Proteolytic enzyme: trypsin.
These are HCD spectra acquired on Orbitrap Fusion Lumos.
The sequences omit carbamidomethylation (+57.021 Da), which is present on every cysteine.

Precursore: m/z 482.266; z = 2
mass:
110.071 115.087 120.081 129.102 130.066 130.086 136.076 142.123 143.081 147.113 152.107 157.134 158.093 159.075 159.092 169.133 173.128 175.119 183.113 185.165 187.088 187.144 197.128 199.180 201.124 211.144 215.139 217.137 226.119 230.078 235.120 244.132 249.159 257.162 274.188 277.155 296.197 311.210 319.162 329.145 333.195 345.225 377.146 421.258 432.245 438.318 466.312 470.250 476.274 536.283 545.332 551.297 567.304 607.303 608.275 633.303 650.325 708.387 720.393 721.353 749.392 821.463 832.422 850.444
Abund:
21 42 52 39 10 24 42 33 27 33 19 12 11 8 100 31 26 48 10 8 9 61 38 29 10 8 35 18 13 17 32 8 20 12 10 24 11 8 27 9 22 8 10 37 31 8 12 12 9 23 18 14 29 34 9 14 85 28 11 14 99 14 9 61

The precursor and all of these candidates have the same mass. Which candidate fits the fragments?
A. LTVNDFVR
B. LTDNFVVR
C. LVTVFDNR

The answer is A, LTVNDFVR. Ion types: b and y; matched: 8 for A, 5 for B and 3 for C.

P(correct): 99%
Matched peaks: 120.081 = imm. F, 158.093 = y1-NH3, 175.119 = y1, 187.144 = a2, 197.128 = b2-H2O, 215.139 = b2, 257.162 = y2-NH3, 274.188 = y2, 296.197 = b3-H2O, 329.145 = VND internal, 377.146 = NDF internal, 421.258 = y3, 536.283 = y4, 633.303 = y5-NH3, 650.325 = y5, 749.392 = y6, 850.444 = y7
Further peaks fit a co-eluting peptide: AATLMMLGR, 2+, precursor 482.26. Ions: 143.081 = b2, 244.132 = b3, 345.225 = y3, 607.303 = y5, 720.393 = y6